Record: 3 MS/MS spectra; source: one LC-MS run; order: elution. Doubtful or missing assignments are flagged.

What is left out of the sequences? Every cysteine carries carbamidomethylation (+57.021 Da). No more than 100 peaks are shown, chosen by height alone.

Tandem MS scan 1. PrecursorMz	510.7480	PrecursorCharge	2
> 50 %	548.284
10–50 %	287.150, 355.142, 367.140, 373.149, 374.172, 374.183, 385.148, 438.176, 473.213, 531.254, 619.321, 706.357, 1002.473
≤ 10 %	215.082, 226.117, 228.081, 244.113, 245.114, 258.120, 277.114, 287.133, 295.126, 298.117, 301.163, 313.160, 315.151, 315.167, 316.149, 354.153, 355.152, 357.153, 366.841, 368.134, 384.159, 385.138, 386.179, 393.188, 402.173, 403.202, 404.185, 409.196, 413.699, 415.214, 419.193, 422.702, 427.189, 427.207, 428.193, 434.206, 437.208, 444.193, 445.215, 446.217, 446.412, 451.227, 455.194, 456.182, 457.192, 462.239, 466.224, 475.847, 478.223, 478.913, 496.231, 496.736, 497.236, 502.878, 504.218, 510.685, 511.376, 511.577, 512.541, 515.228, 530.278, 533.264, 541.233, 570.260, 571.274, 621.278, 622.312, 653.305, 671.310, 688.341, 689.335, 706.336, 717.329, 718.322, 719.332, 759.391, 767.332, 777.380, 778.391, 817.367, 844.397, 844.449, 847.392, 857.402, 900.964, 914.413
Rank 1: unassigned

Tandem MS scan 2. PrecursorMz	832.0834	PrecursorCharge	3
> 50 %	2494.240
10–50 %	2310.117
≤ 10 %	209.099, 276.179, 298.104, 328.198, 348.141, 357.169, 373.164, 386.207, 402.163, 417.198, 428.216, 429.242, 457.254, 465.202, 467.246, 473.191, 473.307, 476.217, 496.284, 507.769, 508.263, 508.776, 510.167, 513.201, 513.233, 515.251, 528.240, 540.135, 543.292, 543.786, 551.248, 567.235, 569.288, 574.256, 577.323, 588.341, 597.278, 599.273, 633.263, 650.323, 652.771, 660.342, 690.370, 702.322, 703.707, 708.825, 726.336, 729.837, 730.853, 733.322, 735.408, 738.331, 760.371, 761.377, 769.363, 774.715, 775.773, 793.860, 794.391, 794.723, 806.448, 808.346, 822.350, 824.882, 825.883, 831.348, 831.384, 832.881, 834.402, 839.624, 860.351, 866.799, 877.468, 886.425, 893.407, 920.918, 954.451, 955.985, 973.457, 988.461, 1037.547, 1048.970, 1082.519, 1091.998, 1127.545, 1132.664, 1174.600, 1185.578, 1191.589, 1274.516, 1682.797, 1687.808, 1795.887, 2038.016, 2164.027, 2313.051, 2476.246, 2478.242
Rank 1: LASGQQ[Deamidated]LISHGSGGDAHAAFDAALAK
How sure: 55%
Runners-up: LASGQ[Deamidated]QLISHGSGGDAHAAFDAALAK (confidence 25%)
Localization is not certain.
Protein: Ribosome hibernation promoting factor (hpf, A0A0H3CE34)
Fragment annotation under the best match: 473.307 = y5 | 588.341 = y6 +D | 735.408 = y7 +F | 806.448 = y8 +A | 877.468 = y9 +A | 507.769 = y10²⁺ +H | 543.292 = y11²⁺ +A | 1682.797 = y18 | 1795.887 = y19 +I | 2038.016 = y21 +Q[Deamidated]L | 2310.117 = y24 +SGQ | 794.391 = y25³⁺ +A | 2164.027 = b23 | 1082.519 = b23²⁺ | 2494.240 = precursor

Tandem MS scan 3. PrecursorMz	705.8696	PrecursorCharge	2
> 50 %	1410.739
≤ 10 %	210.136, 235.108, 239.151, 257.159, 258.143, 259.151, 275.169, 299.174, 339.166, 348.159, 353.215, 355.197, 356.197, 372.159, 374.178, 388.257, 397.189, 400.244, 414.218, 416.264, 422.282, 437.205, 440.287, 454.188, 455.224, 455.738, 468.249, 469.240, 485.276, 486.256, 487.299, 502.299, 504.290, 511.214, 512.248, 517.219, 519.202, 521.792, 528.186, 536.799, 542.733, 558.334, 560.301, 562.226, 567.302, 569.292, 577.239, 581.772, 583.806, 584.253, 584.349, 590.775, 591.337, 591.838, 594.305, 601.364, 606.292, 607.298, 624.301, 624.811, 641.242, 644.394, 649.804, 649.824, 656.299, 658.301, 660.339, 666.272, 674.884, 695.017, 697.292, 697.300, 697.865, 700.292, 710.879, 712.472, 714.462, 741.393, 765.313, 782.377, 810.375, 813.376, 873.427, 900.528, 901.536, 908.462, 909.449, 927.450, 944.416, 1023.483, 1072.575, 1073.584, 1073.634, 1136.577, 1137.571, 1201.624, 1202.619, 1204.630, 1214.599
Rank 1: QVE[Dehydrated]GDWLVNLQK
How sure: 40%
Runners-up: QVEGD[Dehydrated]WLVNLQK (confidence 20%)
Localization is not certain.
Fragment annotation under the best match: 275.169 = y2 +QK | 388.257 = y3 +L | 502.299 = y4 +N | 601.364 = y5 +V | 714.462 = y6 +L | 900.528 = y7 +W | 1072.575 = y9 +GD | 536.799 = y9²⁺ | 339.166 = b3 +QVE[Dehydrated] | 511.214 = b5 +GD | 697.292 = b6 +W | 810.375 = b7 +L | 909.449 = b8 +V | 1023.483 = b9 +N | 1136.577 = b10 +L | 257.159 = y2-H2O | 258.143 = y2-NH3 | 485.276 = y4-NH3 | 584.349 = y5-NH3 | 583.806 = y10-NH3²⁺ | 782.377 = a7 | 1410.739 = precursor | 440.287 = internal LVNL | 901.536 = y7 iso1 | 1073.584 = y9 iso1 | 1137.571 = b10 iso1

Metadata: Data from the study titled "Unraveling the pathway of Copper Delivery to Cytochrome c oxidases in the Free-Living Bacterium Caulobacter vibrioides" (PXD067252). The sample was taken from Caulobacter vibrioides NA1000. The sample: strain: NA1000; material: whole cells. Protease: trypsin. Instrument = timsTOF Pro.